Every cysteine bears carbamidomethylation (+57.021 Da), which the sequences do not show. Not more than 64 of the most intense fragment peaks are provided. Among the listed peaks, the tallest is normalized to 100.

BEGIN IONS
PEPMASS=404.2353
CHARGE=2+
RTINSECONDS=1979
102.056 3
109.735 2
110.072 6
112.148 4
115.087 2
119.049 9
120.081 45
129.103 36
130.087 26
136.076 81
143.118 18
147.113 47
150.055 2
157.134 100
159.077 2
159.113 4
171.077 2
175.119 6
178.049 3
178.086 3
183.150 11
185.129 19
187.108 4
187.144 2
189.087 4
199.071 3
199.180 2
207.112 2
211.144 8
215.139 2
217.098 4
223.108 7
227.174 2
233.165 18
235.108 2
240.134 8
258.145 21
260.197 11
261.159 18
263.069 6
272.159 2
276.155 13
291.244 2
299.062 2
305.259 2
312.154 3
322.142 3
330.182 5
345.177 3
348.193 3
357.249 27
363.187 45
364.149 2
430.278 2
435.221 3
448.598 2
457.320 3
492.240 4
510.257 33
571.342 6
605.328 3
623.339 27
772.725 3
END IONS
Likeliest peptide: AIIFSEK
Match probability: 0.50
Lower-ranked matches: ALIFSEK (confidence 0.50)
The I/L forms fit the peaks equally well.
Measured neutral mass: 806.456 Da
Fragment assignments, taking the likeliest candidate:
a2	157.134
y1	147.113
F immonium	120.081
y3	363.187
y1-H2O	129.103
y4	510.257
y5	623.339
y1-NH3	130.087
y2-H2O	258.145
b2	185.129
int. IF	261.159
int. IF-CO	233.165
y2	276.155
int. IFS-H2O	330.182
y4-H2O	492.240
int. FS-H2O	217.098
y3-H2O	345.177
E immonium	102.056
int. IFS	348.193
y5-H2O	605.328
int. FSE	364.149
int. FS	235.108
int. II-CO	199.180
int. II	227.174
int. FS-CO	207.112

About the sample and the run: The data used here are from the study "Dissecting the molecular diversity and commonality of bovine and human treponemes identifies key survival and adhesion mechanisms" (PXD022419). Experimental condition: organism: Treponema pedis; material: cell pellet. The digest was prepared with trypsin. Data acquired on Q Exactive.